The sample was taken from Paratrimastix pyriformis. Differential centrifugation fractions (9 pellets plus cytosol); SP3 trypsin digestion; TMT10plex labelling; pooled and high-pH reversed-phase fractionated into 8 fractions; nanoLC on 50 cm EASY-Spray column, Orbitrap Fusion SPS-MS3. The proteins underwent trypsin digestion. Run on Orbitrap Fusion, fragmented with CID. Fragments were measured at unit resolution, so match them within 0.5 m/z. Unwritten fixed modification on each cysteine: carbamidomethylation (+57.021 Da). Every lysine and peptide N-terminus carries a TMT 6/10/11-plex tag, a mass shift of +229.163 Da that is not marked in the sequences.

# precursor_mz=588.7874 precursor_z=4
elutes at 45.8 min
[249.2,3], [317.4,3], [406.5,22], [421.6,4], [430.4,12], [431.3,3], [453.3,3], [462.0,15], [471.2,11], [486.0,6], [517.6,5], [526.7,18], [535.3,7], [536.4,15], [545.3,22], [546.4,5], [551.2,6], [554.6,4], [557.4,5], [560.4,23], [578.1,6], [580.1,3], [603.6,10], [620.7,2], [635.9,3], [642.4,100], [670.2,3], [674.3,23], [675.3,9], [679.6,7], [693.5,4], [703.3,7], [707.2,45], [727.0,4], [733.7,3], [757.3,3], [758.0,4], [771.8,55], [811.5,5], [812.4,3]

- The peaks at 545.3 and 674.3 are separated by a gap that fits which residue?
  They sit 129.0 apart, and that matches glutamate (E) (residue mass 129.0).

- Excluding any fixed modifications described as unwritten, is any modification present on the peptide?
  Nope.

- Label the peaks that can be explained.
  * 317.4 = y(3) +AAR
* 430.4 = y(4) +L
* 545.3 = y(5) +D
* 674.3 = y(6) +E
* 811.5 = y(7) +H
* 406.5 = y(7)^2
* 471.2 = y(8)^2 +E
* 535.3 = y(9)^2 +E
* 536.4 = b(7)^2
* 642.4 = b(9)^2 +PD
* 707.2 = b(10)^2 +E
* 771.8 = b(11)^2 +E
* 560.4 = b(12)^3 +H
* 603.6 = b(13)^3 +E
* 431.3 = y(4) M+1
* 546.4 = y(5) M+1
* 675.3 = y(6) M+1
* 812.4 = y(7) M+1

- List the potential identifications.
  RPTQEETPDEEHEDLAAR (high, 99%)

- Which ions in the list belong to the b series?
  b7, b9, b10, b11, b12 and b13.

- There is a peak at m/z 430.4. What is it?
  That peak, m/z 430.4, is y(4): the last 4 residues (LAAR), charge 1+.